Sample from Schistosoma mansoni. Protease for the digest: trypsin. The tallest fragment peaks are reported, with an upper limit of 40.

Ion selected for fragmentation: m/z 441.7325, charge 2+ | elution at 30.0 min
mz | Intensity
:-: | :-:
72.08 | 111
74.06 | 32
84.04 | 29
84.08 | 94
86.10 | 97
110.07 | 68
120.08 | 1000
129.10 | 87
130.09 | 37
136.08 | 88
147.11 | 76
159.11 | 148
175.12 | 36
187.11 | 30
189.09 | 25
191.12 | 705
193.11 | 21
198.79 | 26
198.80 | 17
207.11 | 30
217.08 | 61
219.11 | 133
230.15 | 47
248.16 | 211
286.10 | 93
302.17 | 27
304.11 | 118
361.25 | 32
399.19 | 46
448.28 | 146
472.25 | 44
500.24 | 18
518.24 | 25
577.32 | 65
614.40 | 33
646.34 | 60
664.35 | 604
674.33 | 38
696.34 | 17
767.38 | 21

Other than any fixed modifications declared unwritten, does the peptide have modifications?
No, nothing to report.

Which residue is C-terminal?
Lysine (K)

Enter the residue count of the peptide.
It has 8 residues.

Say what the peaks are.
mz,ion
74.06,imm. T
84.04,imm. E-18
84.08,imm. K-17
86.10,imm. L/I
120.08,imm. F
129.10,y1-18
130.09,y1-17
147.11,y1
189.09,internal SE-28
191.12,a2
217.08,internal SE
219.11,b2
230.15,y2-18
248.16,y2
286.10,internal SES-18
302.17,internal SLT
304.11,internal SES
361.25,y3
448.28,y4
577.32,y5
646.34,y6-18
664.35,y6

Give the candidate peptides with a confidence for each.
AFSESLTK
Chance of being right: 99%

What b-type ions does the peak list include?
b2.